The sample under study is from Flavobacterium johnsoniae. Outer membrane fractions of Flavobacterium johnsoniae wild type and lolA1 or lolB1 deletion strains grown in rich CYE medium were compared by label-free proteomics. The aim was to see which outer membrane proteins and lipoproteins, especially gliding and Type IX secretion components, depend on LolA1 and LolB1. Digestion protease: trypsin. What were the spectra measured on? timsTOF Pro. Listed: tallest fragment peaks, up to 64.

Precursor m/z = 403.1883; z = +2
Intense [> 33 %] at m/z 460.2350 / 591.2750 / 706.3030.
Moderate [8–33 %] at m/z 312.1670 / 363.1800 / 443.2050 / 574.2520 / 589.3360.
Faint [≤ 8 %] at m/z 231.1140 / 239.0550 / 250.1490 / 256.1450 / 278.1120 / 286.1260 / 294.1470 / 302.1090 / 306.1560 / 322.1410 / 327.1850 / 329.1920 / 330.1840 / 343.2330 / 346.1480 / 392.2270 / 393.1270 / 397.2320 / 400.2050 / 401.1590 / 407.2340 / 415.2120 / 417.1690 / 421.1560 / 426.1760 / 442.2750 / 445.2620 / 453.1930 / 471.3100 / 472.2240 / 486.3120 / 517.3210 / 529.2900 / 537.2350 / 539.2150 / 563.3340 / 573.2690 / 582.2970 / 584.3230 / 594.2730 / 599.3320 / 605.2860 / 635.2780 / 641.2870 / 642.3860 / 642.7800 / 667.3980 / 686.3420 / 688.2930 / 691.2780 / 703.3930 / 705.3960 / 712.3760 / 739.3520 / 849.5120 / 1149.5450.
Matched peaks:
ion	m/z
y2	306.1560
y3	363.1800
y4	460.2350
y5	591.2750
y6	706.3030
b3	346.1480
y4-NH3	443.2050
y5-NH3	574.2520
y6-H2O	688.2930
Top candidate: VDMPGMR (prob. 0.99)
PTMs: none; Error: -0.2 ppm; Intensity explained: 66%; Bonds covered: 5 of 6; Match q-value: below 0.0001; Protein: ATP synthase subunit beta (atpD, A5FLS1)